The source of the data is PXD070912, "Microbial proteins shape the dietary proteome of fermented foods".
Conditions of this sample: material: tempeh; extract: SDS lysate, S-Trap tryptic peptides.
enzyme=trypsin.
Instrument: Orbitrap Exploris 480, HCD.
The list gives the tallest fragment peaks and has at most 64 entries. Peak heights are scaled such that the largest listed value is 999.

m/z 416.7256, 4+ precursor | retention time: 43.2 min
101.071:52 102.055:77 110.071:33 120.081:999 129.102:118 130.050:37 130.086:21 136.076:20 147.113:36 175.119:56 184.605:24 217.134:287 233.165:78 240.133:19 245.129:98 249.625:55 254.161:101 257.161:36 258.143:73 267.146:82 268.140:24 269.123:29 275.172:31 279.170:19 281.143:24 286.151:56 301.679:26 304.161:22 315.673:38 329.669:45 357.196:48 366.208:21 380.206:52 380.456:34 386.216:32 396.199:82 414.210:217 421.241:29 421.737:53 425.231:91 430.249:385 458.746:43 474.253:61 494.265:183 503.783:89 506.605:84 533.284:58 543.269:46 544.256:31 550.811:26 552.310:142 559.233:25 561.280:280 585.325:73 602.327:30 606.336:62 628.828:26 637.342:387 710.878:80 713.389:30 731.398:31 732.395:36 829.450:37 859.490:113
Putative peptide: ERQFPFPRPPHQK (firm, 99%)
Mods: none
Molecular formula: C77H114N24O18
Mass error: -0.6 ppm
Intensity explained: 68%
Bonds covered: 8 of 12
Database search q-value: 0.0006
Precursor neutral mass: 1662.873 Da
Termini: one end was not made by the enzyme
Residues whose order the peaks leave open: E1-R2, P7-R8, P9-H11
Ion assignments:
m/z 101.071: Imm-Q
m/z 102.055: a1
m/z 110.071: Imm-H
m/z 120.081: Imm-F
m/z 129.102: y1-H2O
m/z 130.086: y1-NH3
m/z 147.113: y1
m/z 217.134: int FP-CO
m/z 245.129: int FP
m/z 254.161: int PR
m/z 257.161: y2-H2O
m/z 258.143: y2-NH3
m/z 268.140: b2-H2O
m/z 269.123: b2-NH3
m/z 275.172: y2
m/z 281.143: b4^2+
m/z 286.151: b2
m/z 329.669: b5^2+
m/z 386.216: a3
m/z 396.199: b3-H2O
m/z 414.210: b3
m/z 421.737: y7-NH3^2+
m/z 430.249: y7^2+
m/z 503.783: y8^2+
m/z 533.284: a4
m/z 543.269: b4-H2O
m/z 544.256: b4-NH3
m/z 552.310: y9^2+
m/z 561.280: b4
m/z 585.325: int PRPPH
m/z 606.336: y5
m/z 713.389: int PRPPHQ
m/z 859.490: y7